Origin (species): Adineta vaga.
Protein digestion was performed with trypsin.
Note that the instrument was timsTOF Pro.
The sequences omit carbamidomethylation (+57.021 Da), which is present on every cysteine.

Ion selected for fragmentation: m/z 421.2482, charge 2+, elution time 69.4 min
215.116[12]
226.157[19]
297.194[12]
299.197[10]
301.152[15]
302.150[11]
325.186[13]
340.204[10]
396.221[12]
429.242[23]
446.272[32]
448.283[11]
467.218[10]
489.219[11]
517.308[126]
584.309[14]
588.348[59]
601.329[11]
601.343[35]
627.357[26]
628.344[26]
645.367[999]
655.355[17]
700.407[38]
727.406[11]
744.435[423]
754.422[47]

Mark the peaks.
446.272 (y4), 517.308 (y5 +A), 588.348 (y6 +A), 645.367 (y7 +G), 744.435 (y8 +V), 325.186 (b4), 396.221 (b5 +A), 215.116 (y2-NH3), 429.242 (y4-NH3), 627.357 (y7-H2O), 628.344 (y7-NH3), 727.406 (y8-NH3), 226.157 (a3), 297.194 (a4), 301.152 (internal GAAT)

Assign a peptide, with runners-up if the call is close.
PVGAATLGR - very strong, 99%

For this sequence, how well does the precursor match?
From the calculated m/z, 421.2482, an error of +0.1 ppm follows.

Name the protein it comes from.
ATP synthase subunit beta (JYZ213_LOCUS24259, A0A818NDU0, Adineta steineri), residues 174 to 182 (not unique: other genes encoding it, 3).